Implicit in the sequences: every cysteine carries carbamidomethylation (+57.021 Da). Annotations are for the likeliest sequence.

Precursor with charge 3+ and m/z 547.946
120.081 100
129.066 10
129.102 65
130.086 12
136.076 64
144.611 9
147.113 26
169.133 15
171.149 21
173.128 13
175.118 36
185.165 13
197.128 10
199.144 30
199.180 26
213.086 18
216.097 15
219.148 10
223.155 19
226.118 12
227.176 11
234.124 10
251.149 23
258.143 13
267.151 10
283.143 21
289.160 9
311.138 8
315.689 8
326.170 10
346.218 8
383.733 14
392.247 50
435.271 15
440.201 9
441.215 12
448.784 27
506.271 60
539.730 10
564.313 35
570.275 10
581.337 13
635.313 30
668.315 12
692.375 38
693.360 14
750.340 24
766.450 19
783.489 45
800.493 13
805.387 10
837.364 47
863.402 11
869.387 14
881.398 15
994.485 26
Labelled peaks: 175.118 = y1+ | 506.271 = y4+ | 635.313 = y5+ | 750.340 = y6+ | 837.364 = y7+ | 251.149 = b2+ | 435.271 = b4+ | 564.313 = b5+ | 692.375 = b6+ | 223.155 = a2+ | 120.081 = imm F
Ranked matches:
1. HIIAEQLSDEPSFR (confidence 99%)
Modified residues: none; Formula: C72H112N20O24; Calculated monoisotopic mass: 1640.8158 Da; Intensity explained: 35%; Bond coverage: 9 of 13; Species: Bacillus atrophaeus; Observed mass: 1640.816 Da; Stretches of unproven order: H1-I2, I3-A4, P11-F13

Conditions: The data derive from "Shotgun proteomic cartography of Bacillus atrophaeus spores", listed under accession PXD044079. Taxon: Bacillus atrophaeus ATCC 9372. Sample details: strain: ATCC 9372; material: spores; extract: SDS-PAGE single band, trypsin digest. Protein digestion was performed with trypsin. Run on Q Exactive HF.